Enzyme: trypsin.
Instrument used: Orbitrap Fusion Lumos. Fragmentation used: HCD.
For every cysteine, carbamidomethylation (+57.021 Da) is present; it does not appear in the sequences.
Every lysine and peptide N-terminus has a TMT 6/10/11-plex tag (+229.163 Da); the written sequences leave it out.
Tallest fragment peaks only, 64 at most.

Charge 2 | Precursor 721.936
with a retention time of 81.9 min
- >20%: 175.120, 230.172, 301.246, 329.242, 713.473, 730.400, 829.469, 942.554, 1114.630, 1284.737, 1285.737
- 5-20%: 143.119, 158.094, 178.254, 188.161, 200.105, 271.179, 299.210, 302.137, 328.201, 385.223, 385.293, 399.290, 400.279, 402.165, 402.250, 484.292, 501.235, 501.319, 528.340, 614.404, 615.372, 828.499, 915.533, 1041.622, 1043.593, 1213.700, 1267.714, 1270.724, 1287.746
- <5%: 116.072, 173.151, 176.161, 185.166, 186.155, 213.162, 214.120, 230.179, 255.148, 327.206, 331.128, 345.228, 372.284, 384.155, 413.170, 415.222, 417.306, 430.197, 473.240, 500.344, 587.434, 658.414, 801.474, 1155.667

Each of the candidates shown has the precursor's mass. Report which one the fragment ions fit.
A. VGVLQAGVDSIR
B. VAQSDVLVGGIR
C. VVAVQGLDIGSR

B, VAQSDVLVGGIR. Matching the b and y ions to the spectrum gives 4 for A, 19 for B and 3 for C.

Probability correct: 99%
Peaks accounted for: y1-NH3 158.094, y1 175.120, int. VL-CO 185.166, int. AQ 200.105, int. VL 213.162, int. VGG 214.120, intact tag 230.172, y2-NH3 271.179, a1 301.246, int. SDV 302.137, int. LVGG 327.206, y3-NH3 328.201, b1 329.242, int. QSD 331.128, y3 345.228, a2 372.284, y4-NH3 385.223, b2 400.279, int. AQSD 402.165, y4 402.250, int. SDVL 415.222, int. QSDV 430.197, y5-NH3 484.292, a3 500.344, y5 501.319, b3 528.340, y6 614.404, b4 615.372, y7 713.473, b5 730.400, a6 801.474, y8 828.499, b6 829.469, y9 915.533, b7 942.554, b8 1041.622, y10 1043.593, y11 1114.630, b10 1155.667